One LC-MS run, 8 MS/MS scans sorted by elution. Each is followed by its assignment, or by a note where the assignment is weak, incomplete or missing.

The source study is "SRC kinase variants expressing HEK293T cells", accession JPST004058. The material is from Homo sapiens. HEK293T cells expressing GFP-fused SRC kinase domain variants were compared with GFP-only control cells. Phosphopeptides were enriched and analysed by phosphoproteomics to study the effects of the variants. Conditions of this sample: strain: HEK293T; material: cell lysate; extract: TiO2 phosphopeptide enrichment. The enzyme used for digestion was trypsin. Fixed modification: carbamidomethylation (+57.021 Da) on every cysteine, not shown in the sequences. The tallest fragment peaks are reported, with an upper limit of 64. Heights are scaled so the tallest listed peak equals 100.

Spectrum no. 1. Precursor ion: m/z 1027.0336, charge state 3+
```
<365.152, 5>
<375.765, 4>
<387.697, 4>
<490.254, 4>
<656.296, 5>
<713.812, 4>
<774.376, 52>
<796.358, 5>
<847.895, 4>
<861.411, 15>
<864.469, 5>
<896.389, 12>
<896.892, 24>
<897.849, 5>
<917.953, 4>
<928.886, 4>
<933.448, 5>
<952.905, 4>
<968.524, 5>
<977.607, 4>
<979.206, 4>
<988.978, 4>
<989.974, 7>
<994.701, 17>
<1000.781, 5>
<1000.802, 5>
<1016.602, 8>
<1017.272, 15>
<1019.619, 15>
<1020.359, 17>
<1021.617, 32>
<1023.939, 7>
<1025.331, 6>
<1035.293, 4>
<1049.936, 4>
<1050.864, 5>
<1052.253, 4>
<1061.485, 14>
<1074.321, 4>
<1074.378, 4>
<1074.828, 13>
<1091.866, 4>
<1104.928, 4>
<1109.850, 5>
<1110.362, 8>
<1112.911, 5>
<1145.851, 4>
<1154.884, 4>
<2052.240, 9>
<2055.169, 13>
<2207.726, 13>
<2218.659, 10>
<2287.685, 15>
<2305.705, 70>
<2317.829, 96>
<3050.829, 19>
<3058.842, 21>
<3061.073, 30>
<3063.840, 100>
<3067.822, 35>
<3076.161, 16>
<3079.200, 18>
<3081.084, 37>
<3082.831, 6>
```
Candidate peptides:
1. HDYDDS[Phospho]SEEQS[Phospho]AEDSYEASPGSETQR (prob. 10%)
2. HDYDDSS[Phospho]EEQS[Phospho]AEDSYEASPGSETQR (prob. 10%)
3. HDY[Phospho]DDSSEEQS[Phospho]AEDSYEASPGSETQR (prob. 5%)
4. HDYDDSSEEQS[Phospho]AEDS[Phospho]YEASPGSETQR (prob. 5%)
Neutral mass: 3078.079 Da
Peak identities (first sequence):
```
<365.152, 5> ?
<375.765, 4> ?
<387.697, 4> y7++
<490.254, 4> ?
<656.296, 5> y12++
<713.812, 4> y13++
<774.376, 52> y7+
<796.358, 5> ?
<847.895, 4> ?
<861.411, 15> y8+
<864.469, 5> ?
<896.389, 12> ?
<896.892, 24> ?
<897.849, 5> ?
<917.953, 4> ?
<928.886, 4> ?
<933.448, 5> ?
<952.905, 4> ?
<968.524, 5> ?
<977.607, 4> ?
<979.206, 4> ?
<988.978, 4> ?
<989.974, 7> ?
<994.701, 17> ?
<1000.781, 5> b16-H2O++
<1000.802, 5> ?
<1016.602, 8> ?
<1017.272, 15> ?
<1019.619, 15> ?
<1020.359, 17> ?
<1021.617, 32> ?
<1023.939, 7> ?
<1025.331, 6> b17-H3PO4++
<1035.293, 4> ?
<1049.936, 4> ?
<1050.864, 5> ?
<1052.253, 4> ?
<1061.485, 14> y10+
<1074.321, 4> b17++
<1074.378, 4> ?
<1074.828, 13> ?
<1091.866, 4> ?
<1104.928, 4> ?
<1109.850, 5> b18++
<1110.362, 8> ?
<1112.911, 5> ?
<1145.851, 4> ?
<1154.884, 4> ?
<2052.240, 9> ?
<2055.169, 13> ?
<2207.726, 13> b19-H3PO4+
<2218.659, 10> b18+
<2287.685, 15> b19-H2O+
<2305.705, 70> b19+
<2317.829, 96> ?
<3050.829, 19> ?
<3058.842, 21> ?
<3061.073, 30> ?
<3063.840, 100> ?
<3067.822, 35> ?
<3076.161, 16> ?
<3079.200, 18> ?
<3081.084, 37> ?
<3082.831, 6> ?
```

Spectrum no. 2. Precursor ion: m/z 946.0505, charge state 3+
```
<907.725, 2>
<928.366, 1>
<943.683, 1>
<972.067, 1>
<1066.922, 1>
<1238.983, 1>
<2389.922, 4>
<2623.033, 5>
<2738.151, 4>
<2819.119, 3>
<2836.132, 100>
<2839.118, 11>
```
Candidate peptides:
1. VNFSEEGETEEDDQDSSHSS[Phospho]VTTVK (prob. 10%)
2. VNFSEEGETEEDDQDSSHS[Phospho]SVTTVK (prob. 10%)
3. VNFSEEGETEEDDQDSS[Phospho]HSSVTTVK (prob. 10%)
4. VNFSEEGETEEDDQDS[Phospho]SHSSVTTVK (prob. 10%)
Neutral mass: 2835.130 Da
Peak identities (first sequence):
```
<907.725, 2> ?
<928.366, 1> ?
<943.683, 1> ?
<972.067, 1> ?
<1066.922, 1> ?
<1238.983, 1> ?
<2389.922, 4> ?
<2623.033, 5> y23+
<2738.151, 4> ?
<2819.119, 3> ?
<2836.132, 100> precursor+
<2839.118, 11> ?
```

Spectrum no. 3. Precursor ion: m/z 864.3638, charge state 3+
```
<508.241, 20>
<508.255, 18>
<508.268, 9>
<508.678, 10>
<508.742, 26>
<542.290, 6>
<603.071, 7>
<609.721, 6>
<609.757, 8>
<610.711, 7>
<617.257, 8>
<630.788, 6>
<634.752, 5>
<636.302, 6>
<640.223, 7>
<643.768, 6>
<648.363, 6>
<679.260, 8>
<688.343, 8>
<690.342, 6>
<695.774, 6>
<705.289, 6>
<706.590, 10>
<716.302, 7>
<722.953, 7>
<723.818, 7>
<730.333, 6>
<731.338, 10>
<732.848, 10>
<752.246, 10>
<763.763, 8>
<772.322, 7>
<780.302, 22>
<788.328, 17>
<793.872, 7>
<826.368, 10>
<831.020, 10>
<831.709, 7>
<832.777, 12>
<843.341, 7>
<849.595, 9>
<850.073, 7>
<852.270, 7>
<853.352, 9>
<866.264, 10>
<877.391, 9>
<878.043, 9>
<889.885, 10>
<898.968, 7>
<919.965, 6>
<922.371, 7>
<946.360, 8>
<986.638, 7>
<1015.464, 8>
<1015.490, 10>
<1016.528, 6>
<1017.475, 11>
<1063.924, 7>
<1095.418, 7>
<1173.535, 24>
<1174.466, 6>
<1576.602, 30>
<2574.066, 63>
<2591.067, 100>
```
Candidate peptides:
1. SRSLS[Phospho]NS[Phospho]NPDISGTPTSPDDEVR (prob. 25%)
2. SRS[Phospho]LSNS[Phospho]NPDISGTPTSPDDEVR (prob. 15%)
3. S[Phospho]RSLSNS[Phospho]NPDISGTPTSPDDEVR (prob. 15%)
4. S[Phospho]RSLS[Phospho]NSNPDISGTPTSPDDEVR (prob. 10%)
Neutral mass: 2590.070 Da
Peak identities (first sequence):
```
<508.241, 20> y9++
<508.255, 18> ?
<508.268, 9> ?
<508.678, 10> ?
<508.742, 26> ?
<542.290, 6> ?
<603.071, 7> ?
<609.721, 6> ?
<609.757, 8> ?
<610.711, 7> ?
<617.257, 8> b11-H3PO4++
<630.788, 6> y12++
<634.752, 5> ?
<636.302, 6> ?
<640.223, 7> ?
<643.768, 6> ?
<648.363, 6> ?
<679.260, 8> ?
<688.343, 8> ?
<690.342, 6> ?
<695.774, 6> ?
<705.289, 6> ?
<706.590, 10> ?
<716.302, 7> ?
<722.953, 7> ?
<723.818, 7> ?
<730.333, 6> y6+
<731.338, 10> ?
<732.848, 10> ?
<752.246, 10> ?
<763.763, 8> ?
<772.322, 7> ?
<780.302, 22> ?
<788.328, 17> ?
<793.872, 7> ?
<826.368, 10> ?
<831.020, 10> ?
<831.709, 7> precursor-H3PO4+++
<832.777, 12> ?
<843.341, 7> ?
<849.595, 9> ?
<850.073, 7> ?
<852.270, 7> ?
<853.352, 9> ?
<866.264, 10> ?
<877.391, 9> ?
<878.043, 9> ?
<889.885, 10> ?
<898.968, 7> ?
<919.965, 6> ?
<922.371, 7> b17-H2O++
<946.360, 8> ?
<986.638, 7> ?
<1015.464, 8> y9+
<1015.490, 10> ?
<1016.528, 6> ?
<1017.475, 11> ?
<1063.924, 7> ?
<1095.418, 7> ?
<1173.535, 24> y11+
<1174.466, 6> y21++
<1576.602, 30> b14+
<2574.066, 63> ?
<2591.067, 100> precursor+
```

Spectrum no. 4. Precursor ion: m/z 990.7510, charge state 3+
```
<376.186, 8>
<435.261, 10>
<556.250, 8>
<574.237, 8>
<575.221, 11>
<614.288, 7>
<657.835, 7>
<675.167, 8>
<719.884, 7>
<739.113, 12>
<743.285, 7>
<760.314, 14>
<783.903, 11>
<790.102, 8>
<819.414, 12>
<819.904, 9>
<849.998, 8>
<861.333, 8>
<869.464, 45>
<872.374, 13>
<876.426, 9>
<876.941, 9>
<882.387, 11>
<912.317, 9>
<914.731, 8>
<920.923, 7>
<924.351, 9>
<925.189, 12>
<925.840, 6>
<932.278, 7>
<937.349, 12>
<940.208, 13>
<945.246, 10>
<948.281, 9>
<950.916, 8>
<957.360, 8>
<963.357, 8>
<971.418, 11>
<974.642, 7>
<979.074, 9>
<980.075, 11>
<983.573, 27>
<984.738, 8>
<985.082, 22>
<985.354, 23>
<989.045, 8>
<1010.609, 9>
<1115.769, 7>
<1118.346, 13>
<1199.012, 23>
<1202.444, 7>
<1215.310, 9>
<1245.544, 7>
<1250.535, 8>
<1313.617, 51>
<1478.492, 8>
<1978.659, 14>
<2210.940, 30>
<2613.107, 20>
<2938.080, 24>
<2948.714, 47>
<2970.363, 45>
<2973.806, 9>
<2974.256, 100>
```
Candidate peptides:
1. NDQDTWDY[Phospho]TNPNLSGQGDPGSNPNKR (prob. 90%)
Modified residues: phosphorylation on Y8 | Formula: C119H177N38O50P | Precursor mass error: +3.3 ppm | Bond coverage: 8 of 25 | Taxon: Homo sapiens | Neutral mass: 2969.231 Da
Peak identities:
```
<376.186, 8> ?
<435.261, 10> ?
<556.250, 8> ?
<574.237, 8> ?
<575.221, 11> ?
<614.288, 7> ?
<657.835, 7> ?
<675.167, 8> ?
<719.884, 7> ?
<739.113, 12> ?
<743.285, 7> ?
<760.314, 14> ?
<783.903, 11> ?
<790.102, 8> ?
<819.414, 12> y16++
<819.904, 9> ?
<849.998, 8> ?
<861.333, 8> ?
<869.464, 45> y8+
<872.374, 13> ?
<876.426, 9> y17++
<876.941, 9> ?
<882.387, 11> ?
<912.317, 9> ?
<914.731, 8> ?
<920.923, 7> ?
<924.351, 9> ?
<925.189, 12> ?
<925.840, 6> ?
<932.278, 7> ?
<937.349, 12> ?
<940.208, 13> ?
<945.246, 10> ?
<948.281, 9> ?
<950.916, 8> ?
<957.360, 8> ?
<963.357, 8> ?
<971.418, 11> ?
<974.642, 7> ?
<979.074, 9> ?
<980.075, 11> ?
<983.573, 27> ?
<984.738, 8> precursor-H2O+++
<985.082, 22> precursor-NH3+++
<985.354, 23> ?
<989.045, 8> ?
<1010.609, 9> ?
<1115.769, 7> ?
<1118.346, 13> b8+
<1199.012, 23> y21++
<1202.444, 7> ?
<1215.310, 9> ?
<1245.544, 7> ?
<1250.535, 8> ?
<1313.617, 51> y13+
<1478.492, 8> ?
<1978.659, 14> ?
<2210.940, 30> y20+
<2613.107, 20> y23+
<2938.080, 24> ?
<2948.714, 47> ?
<2970.363, 45> ?
<2973.806, 9> ?
<2974.256, 100> ?
```

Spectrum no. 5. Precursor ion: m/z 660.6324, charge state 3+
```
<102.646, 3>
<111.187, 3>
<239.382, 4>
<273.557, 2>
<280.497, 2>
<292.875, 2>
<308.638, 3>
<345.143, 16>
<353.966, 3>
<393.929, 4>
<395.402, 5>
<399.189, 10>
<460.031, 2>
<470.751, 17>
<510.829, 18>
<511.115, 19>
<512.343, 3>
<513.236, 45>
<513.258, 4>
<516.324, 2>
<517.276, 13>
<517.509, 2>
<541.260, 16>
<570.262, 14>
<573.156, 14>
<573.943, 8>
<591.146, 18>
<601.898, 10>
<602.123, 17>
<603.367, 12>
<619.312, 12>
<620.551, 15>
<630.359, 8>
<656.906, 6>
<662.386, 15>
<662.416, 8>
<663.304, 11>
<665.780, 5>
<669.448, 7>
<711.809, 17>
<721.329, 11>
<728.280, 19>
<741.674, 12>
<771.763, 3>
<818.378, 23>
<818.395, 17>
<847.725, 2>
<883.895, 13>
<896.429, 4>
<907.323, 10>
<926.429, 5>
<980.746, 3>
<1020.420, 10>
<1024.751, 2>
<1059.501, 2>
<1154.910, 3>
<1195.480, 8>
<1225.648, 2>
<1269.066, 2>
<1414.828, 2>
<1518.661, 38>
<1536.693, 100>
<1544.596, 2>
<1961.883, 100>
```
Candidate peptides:
1. QSEVPDSVY[Phospho]QHLVQDR (prob. 85%)
Modified residues: phosphorylation on Y9 | Formula: C81H127N24O32P | Precursor mass error: -1.6 ppm | Bond coverage: 6 of 15 | Taxon: Homo sapiens | Neutral mass: 1978.875 Da
Peak identities:
```
<102.646, 3> ?
<111.187, 3> ?
<239.382, 4> ?
<273.557, 2> ?
<280.497, 2> ?
<292.875, 2> ?
<308.638, 3> ?
<345.143, 16> b3+
<353.966, 3> ?
<393.929, 4> ?
<395.402, 5> ?
<399.189, 10> int(VPDS)
<460.031, 2> ?
<470.751, 17> ?
<510.829, 18> ?
<511.115, 19> ?
<512.343, 3> ?
<513.236, 45> ?
<513.258, 4> ?
<516.324, 2> ?
<517.276, 13> y4+
<517.509, 2> ?
<541.260, 16> b5+
<570.262, 14> ?
<573.156, 14> ?
<573.943, 8> ?
<591.146, 18> ?
<601.898, 10> ?
<602.123, 17> ?
<603.367, 12> ?
<619.312, 12> ?
<620.551, 15> ?
<630.359, 8> y5+
<656.906, 6> ?
<662.386, 15> ?
<662.416, 8> ?
<663.304, 11> ?
<665.780, 5> ?
<669.448, 7> ?
<711.809, 17> y11-NH3++
<721.329, 11> ?
<728.280, 19> ?
<741.674, 12> ?
<771.763, 3> ?
<818.378, 23> y13++
<818.395, 17> ?
<847.725, 2> ?
<883.895, 13> ?
<896.429, 4> ?
<907.323, 10> ?
<926.429, 5> y15++
<980.746, 3> ?
<1020.420, 10> ?
<1024.751, 2> ?
<1059.501, 2> ?
<1154.910, 3> ?
<1195.480, 8> b10-H2O+
<1225.648, 2> ?
<1269.066, 2> ?
<1414.828, 2> ?
<1518.661, 38> y12-H2O+
<1536.693, 100> y12+
<1544.596, 2> ?
<1961.883, 100> ?
```

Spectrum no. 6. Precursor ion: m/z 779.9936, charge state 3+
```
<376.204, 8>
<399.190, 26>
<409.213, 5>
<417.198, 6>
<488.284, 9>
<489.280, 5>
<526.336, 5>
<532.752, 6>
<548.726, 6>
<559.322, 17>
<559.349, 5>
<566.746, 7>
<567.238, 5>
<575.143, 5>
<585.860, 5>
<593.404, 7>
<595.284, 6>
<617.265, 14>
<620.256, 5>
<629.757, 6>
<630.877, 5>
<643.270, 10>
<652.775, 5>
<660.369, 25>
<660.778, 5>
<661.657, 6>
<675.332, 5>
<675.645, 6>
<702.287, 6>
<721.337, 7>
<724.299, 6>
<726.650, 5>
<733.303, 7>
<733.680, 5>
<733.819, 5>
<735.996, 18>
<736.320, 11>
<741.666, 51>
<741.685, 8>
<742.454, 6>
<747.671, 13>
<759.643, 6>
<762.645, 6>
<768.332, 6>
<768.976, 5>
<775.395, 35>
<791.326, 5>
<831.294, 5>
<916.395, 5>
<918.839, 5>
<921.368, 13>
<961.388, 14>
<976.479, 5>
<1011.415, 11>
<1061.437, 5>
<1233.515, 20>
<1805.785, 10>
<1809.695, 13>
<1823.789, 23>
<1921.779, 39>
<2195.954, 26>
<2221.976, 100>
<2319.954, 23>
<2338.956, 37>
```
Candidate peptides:
1. DTTVISHS[Phospho]PNTSY[Phospho]DTALEAR (prob. 50%)
2. DTTVIS[Phospho]HSPNTSY[Phospho]DTALEAR (prob. 20%)
3. DTTVISHS[Phospho]PNTS[Phospho]YDTALEAR (prob. 15%)
4. DTTVIS[Phospho]HSPNTS[Phospho]YDTALEAR (prob. 5%)
Taxon: Homo sapiens | Neutral mass: 2336.959 Da
Peak identities (first sequence):
```
<376.204, 8> ?
<399.190, 26> b4-H2O+
<409.213, 5> ?
<417.198, 6> b4+
<488.284, 9> y4+
<489.280, 5> ?
<526.336, 5> ?
<532.752, 6> ?
<548.726, 6> ?
<559.322, 17> y5+
<559.349, 5> ?
<566.746, 7> ?
<567.238, 5> ?
<575.143, 5> ?
<585.860, 5> ?
<593.404, 7> ?
<595.284, 6> ?
<617.265, 14> b11++
<620.256, 5> ?
<629.757, 6> ?
<630.877, 5> ?
<643.270, 10> ?
<652.775, 5> ?
<660.369, 25> y6+
<660.778, 5> b12++
<661.657, 6> ?
<675.332, 5> ?
<675.645, 6> ?
<702.287, 6> ?
<721.337, 7> ?
<724.299, 6> ?
<726.650, 5> ?
<733.303, 7> b13-H3PO4++
<733.680, 5> ?
<733.819, 5> ?
<735.996, 18> ?
<736.320, 11> ?
<741.666, 51> ?
<741.685, 8> ?
<742.454, 6> ?
<747.671, 13> ?
<759.643, 6> ?
<762.645, 6> ?
<768.332, 6> ?
<768.976, 5> ?
<775.395, 35> y7+
<791.326, 5> ?
<831.294, 5> b14-NH3++
<916.395, 5> ?
<918.839, 5> ?
<921.368, 13> b8+
<961.388, 14> y16++
<976.479, 5> ?
<1011.415, 11> ?
<1061.437, 5> ?
<1233.515, 20> b11+
<1805.785, 10> ?
<1809.695, 13> ?
<1823.789, 23> y16-H3PO4+
<1921.779, 39> y16+
<2195.954, 26> ?
<2221.976, 100> ?
<2319.954, 23> ?
<2338.956, 37> ?
```

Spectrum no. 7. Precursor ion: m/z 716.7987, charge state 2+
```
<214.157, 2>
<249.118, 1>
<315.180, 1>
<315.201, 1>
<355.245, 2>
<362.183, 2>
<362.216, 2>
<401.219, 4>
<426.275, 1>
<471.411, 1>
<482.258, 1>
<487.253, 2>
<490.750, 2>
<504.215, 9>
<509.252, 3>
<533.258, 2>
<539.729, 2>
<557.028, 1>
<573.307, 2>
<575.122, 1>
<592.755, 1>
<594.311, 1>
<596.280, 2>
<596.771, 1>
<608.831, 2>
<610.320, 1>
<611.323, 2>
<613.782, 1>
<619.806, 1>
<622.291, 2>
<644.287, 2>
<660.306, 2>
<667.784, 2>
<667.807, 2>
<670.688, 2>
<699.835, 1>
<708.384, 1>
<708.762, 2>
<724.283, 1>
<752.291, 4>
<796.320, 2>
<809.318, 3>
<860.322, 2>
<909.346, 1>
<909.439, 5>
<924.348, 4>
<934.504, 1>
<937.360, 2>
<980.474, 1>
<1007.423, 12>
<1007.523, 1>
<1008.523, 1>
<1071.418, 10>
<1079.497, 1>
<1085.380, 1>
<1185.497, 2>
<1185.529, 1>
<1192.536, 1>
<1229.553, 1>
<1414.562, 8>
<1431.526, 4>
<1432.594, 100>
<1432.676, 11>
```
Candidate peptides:
1. [Gln->pyro-Glu]-QHLFY[Phospho]GQYEGK (prob. 90%)
Modified residues: cyclisation to pyroglutamate on the N-terminus and phosphorylation on Y5 | Formula: C64H86N15O21P | Precursor mass error: -2.2 ppm | Bond coverage: 4 of 10 | Taxon: Homo sapiens | Neutral mass: 1431.583 Da
Peak identities:
```
<214.157, 2> ?
<249.118, 1> ?
<315.180, 1> ?
<315.201, 1> ?
<355.245, 2> ?
<362.183, 2> b3+
<362.216, 2> ?
<401.219, 4> ?
<426.275, 1> ?
<471.411, 1> ?
<482.258, 1> ?
<487.253, 2> ?
<490.750, 2> ?
<504.215, 9> ?
<509.252, 3> b4+
<533.258, 2> ?
<539.729, 2> ?
<557.028, 1> ?
<573.307, 2> ?
<575.122, 1> ?
<592.755, 1> y9++
<594.311, 1> ?
<596.280, 2> ?
<596.771, 1> ?
<608.831, 2> ?
<610.320, 1> ?
<611.323, 2> ?
<613.782, 1> ?
<619.806, 1> ?
<622.291, 2> ?
<644.287, 2> ?
<660.306, 2> ?
<667.784, 2> ?
<667.807, 2> precursor-H3PO4++
<670.688, 2> ?
<699.835, 1> ?
<708.384, 1> ?
<708.762, 2> ?
<724.283, 1> ?
<752.291, 4> ?
<796.320, 2> ?
<809.318, 3> ?
<860.322, 2> ?
<909.346, 1> ?
<909.439, 5> ?
<924.348, 4> y7+
<934.504, 1> ?
<937.360, 2> b7+
<980.474, 1> ?
<1007.423, 12> ?
<1007.523, 1> ?
<1008.523, 1> ?
<1071.418, 10> y8+
<1079.497, 1> ?
<1085.380, 1> ?
<1185.497, 2> ?
<1185.529, 1> ?
<1192.536, 1> ?
<1229.553, 1> ?
<1414.562, 8> ?
<1431.526, 4> ?
<1432.594, 100> precursor+
<1432.676, 11> ?
```

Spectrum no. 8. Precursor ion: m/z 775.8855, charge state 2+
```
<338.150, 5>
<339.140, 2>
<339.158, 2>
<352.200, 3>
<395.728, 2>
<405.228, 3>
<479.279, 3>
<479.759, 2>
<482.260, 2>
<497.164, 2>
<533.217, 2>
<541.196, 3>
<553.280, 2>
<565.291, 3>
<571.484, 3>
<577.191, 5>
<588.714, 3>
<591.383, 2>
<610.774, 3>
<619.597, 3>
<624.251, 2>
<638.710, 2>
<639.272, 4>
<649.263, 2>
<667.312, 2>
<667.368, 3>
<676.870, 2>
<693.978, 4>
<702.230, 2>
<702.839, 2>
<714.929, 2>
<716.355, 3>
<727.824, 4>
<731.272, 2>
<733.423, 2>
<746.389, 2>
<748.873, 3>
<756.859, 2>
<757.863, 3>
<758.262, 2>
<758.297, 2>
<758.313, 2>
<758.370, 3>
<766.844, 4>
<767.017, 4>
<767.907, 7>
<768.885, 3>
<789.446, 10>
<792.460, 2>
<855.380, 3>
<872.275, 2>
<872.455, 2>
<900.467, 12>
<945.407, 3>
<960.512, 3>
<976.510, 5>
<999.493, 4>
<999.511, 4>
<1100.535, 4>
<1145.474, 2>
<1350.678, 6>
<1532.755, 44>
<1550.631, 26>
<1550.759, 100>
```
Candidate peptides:
1. EAHLTPY[Phospho]SLQAIK (prob. 70%)
2. EAHLTPYS[Phospho]LQAIK (prob. 15%)
Taxon: Homo sapiens | Neutral mass: 1549.756 Da
Peak identities (first sequence):
```
<338.150, 5> b3+
<339.140, 2> ?
<339.158, 2> ?
<352.200, 3> ?
<395.728, 2> ?
<405.228, 3> ?
<479.279, 3> ?
<479.759, 2> ?
<482.260, 2> ?
<497.164, 2> ?
<533.217, 2> ?
<541.196, 3> ?
<553.280, 2> ?
<565.291, 3> ?
<571.484, 3> ?
<577.191, 5> ?
<588.714, 3> ?
<591.383, 2> ?
<610.774, 3> b10++
<619.597, 3> ?
<624.251, 2> ?
<638.710, 2> ?
<639.272, 4> ?
<649.263, 2> ?
<667.312, 2> ?
<667.368, 3> ?
<676.870, 2> ?
<693.978, 4> ?
<702.230, 2> ?
<702.839, 2> b12++
<714.929, 2> ?
<716.355, 3> ?
<727.824, 4> ?
<731.272, 2> ?
<733.423, 2> ?
<746.389, 2> ?
<748.873, 3> ?
<756.859, 2> ?
<757.863, 3> ?
<758.262, 2> ?
<758.297, 2> ?
<758.313, 2> ?
<758.370, 3> ?
<766.844, 4> ?
<767.017, 4> ?
<767.907, 7> ?
<768.885, 3> ?
<789.446, 10> ?
<792.460, 2> ?
<855.380, 3> ?
<872.275, 2> ?
<872.455, 2> ?
<900.467, 12> ?
<945.407, 3> ?
<960.512, 3> ?
<976.510, 5> ?
<999.493, 4> y8+
<999.511, 4> ?
<1100.535, 4> y9+
<1145.474, 2> ?
<1350.678, 6> y11+
<1532.755, 44> ?
<1550.631, 26> ?
<1550.759, 100> precursor+
```